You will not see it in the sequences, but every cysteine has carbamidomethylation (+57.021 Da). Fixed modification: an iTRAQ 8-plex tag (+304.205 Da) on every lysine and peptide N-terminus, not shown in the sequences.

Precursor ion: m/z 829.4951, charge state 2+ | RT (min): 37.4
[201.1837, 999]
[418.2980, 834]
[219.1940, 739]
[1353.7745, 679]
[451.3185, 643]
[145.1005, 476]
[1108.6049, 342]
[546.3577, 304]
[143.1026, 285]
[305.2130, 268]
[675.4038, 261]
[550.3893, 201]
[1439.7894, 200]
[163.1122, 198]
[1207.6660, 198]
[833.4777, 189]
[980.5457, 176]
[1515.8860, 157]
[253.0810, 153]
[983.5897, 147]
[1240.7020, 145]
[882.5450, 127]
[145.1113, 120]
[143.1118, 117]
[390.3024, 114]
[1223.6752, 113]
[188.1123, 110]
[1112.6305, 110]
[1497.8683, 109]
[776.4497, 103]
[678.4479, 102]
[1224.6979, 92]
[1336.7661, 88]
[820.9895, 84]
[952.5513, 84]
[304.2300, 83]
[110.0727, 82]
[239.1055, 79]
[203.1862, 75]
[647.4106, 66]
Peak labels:
- b1, 418.2980
- y1, 451.3185
- b7, 1108.6049
- b2, 546.3577
- tag ion, 305.2130
- b3, 675.4038
- y2, 550.3893
- b8, 1207.6660
- b5, 833.4777
- b6, 980.5457
- y6, 983.5897
- y8, 1240.7020
- y5, 882.5450
- a1, 390.3024
- y8-NH3, 1223.6752
- y7, 1112.6305
- b4, 776.4497
- y3, 678.4479
- p-NH3++, 820.9895
- a6, 952.5513
- a3, 647.4106
Proposed peptide: LQETGFQVK (firm)
Formula: C61[13C]14H124N18[15N]2O21
Explained intensity: 49%
Residues the ladder does not order: none

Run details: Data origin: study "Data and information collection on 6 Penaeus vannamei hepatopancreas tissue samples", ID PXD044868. Origin (species): Penaeus vannamei. Sample details: material: hepatopancreas; treatment: white spot syndrome virus infection; time: 12 h post infection. Peptides were produced with trypsin as the protease. Acquisition was done on Q Exactive HF.